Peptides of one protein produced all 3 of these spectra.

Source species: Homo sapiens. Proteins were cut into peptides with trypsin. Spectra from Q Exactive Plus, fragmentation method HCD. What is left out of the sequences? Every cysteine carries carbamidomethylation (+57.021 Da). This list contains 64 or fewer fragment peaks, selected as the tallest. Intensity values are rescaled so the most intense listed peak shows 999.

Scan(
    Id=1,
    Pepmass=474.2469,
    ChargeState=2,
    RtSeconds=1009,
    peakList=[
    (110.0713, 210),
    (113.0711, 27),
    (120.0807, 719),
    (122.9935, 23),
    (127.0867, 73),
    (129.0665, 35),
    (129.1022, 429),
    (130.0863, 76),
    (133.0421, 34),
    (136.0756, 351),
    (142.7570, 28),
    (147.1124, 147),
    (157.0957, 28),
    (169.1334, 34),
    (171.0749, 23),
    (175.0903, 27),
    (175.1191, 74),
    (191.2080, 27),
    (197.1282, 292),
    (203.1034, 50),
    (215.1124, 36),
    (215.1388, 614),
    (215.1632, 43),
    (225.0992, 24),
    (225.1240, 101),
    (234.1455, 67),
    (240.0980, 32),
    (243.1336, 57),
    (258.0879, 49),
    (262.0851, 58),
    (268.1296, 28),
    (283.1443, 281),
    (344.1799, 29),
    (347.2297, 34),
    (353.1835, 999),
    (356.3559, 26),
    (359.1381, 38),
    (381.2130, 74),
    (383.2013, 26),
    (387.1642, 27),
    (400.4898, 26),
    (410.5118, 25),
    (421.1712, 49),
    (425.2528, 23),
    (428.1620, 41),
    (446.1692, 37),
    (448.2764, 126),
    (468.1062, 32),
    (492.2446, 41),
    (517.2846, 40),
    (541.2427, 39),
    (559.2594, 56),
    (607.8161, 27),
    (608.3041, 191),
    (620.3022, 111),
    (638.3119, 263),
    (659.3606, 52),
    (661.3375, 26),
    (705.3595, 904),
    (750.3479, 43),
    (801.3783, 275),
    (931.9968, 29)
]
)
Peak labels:
mz,ion
147.1124,y1
347.2297,y3
448.2764,y4
608.3041,y5
705.3595,y6
353.1835,y6^2+
243.1336,b2
801.3783,b7
129.1022,y1-H2O
130.0863,y1-NH3
344.1799,y6-H2O^2+
225.1240,b2-H2O
215.1388,a2
262.0851,internal CT
359.1381,internal PCT
446.1692,internal PCTS
133.0421,imm. C(cam)
Plausible peptides:
* ELPCTSLK [0.95]

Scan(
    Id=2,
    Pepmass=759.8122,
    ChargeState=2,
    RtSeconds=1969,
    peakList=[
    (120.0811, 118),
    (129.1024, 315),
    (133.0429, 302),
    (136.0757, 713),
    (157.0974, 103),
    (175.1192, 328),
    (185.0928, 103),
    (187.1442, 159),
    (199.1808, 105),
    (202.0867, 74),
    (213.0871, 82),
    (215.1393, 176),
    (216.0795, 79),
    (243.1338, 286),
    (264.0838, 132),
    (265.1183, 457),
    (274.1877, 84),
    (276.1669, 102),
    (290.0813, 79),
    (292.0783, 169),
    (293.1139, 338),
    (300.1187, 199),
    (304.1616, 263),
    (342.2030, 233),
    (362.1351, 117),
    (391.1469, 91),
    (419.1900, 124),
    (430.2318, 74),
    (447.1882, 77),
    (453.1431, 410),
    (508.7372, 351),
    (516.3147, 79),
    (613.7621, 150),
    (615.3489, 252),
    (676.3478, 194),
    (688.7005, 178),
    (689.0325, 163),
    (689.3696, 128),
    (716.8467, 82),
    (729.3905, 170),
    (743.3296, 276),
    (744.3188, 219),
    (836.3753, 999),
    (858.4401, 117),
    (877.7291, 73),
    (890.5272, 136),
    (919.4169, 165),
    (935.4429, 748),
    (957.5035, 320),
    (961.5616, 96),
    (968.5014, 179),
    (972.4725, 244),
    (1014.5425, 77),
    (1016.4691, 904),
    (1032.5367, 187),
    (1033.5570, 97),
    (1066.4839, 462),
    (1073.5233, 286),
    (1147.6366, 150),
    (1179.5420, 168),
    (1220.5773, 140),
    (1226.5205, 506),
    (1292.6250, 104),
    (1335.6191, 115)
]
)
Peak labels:
mz,ion
175.1192,y1
274.1877,y2
516.3147,y4
676.3478,y5
836.3753,y6
935.4429,y7
1066.4839,y8
1226.5205,y9
613.7621,y9^2+
293.1139,b2
453.1431,b3
265.1183,a2
342.2030,internal ELV
391.1469,internal CMV
133.0429,imm. C(cam)
136.0757,imm. Y
Plausible peptides:
* YECMVCCELVR [0.99]

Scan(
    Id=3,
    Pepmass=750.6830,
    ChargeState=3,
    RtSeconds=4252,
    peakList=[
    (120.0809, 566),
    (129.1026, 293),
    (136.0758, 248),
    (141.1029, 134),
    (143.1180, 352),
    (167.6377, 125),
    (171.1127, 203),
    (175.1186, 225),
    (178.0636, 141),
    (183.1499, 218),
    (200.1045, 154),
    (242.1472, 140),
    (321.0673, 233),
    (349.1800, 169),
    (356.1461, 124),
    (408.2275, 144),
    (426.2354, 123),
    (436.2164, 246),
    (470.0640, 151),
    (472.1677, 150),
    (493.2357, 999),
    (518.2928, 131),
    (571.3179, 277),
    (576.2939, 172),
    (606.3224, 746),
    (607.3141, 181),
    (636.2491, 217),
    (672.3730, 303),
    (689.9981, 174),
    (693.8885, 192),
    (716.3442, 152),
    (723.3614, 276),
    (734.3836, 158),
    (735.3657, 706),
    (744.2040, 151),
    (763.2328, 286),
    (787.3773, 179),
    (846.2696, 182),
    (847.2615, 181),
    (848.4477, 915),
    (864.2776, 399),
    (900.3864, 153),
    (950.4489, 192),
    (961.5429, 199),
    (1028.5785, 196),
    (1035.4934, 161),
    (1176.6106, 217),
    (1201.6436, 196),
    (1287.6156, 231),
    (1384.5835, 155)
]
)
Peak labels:
mz,ion
175.1186,y1
349.1800,y3
436.2164,y4
493.2357,y5
606.3224,y6
735.3657,y7
848.4477,y8
961.5429,y9
1176.6106,y11
693.8885,y13^2+
321.0673,b2
763.2328,b6
864.2776,b7
846.2696,b7-H2O
847.2615,b7-NH3
1384.5835,b12-H2O
143.1180,internal LG-CO
171.1127,internal LG
426.2354,internal PLSQ
Plausible peptides:
* CCPCGQTPLSQLLELGSSSR [0.99]

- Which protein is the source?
  Transcriptional repressor NF-X1 (NFX1, Q12986).

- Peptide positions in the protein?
  YECMVCCELVR (356-366), CCPCGQTPLSQLLELGSSSR (593-612), ELPCTSLK (669-676).

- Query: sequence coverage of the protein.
  In residues: 39 of 1120, or 3%.